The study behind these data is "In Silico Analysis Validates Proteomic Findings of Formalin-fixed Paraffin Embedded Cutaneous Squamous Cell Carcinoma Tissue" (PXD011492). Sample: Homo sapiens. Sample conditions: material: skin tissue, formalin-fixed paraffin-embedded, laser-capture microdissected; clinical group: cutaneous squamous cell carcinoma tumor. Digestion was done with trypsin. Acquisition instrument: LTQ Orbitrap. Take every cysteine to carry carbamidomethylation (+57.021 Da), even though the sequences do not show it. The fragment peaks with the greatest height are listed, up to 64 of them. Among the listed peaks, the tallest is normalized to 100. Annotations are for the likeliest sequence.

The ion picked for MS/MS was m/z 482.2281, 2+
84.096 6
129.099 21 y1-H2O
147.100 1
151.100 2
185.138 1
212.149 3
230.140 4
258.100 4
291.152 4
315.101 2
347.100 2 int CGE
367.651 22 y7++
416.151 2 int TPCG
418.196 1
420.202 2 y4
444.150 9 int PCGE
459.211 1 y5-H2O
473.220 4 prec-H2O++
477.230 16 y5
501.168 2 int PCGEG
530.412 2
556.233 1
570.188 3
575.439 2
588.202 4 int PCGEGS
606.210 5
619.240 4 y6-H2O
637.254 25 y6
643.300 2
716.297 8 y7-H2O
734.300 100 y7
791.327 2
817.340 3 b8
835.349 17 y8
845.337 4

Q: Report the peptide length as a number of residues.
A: Length: 9 residues.

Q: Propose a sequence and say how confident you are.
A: KTPCGEGSK
Assignment confidence: 99%

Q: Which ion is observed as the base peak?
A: m/z 734.300 corresponds to y7, i.e. the last 7 residues (PCGEGSK), charge 1+.

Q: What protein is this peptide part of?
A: Small ribosomal subunit protein uS10 (RPS20, P60866), residues 67 to 75.

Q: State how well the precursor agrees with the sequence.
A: The theoretical m/z is 482.2318, which gives an error of -7.8 ppm.

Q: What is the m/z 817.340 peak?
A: m/z 817.340 represents b8, namely the first 8 residues (KTPCGEGS), charge 1+.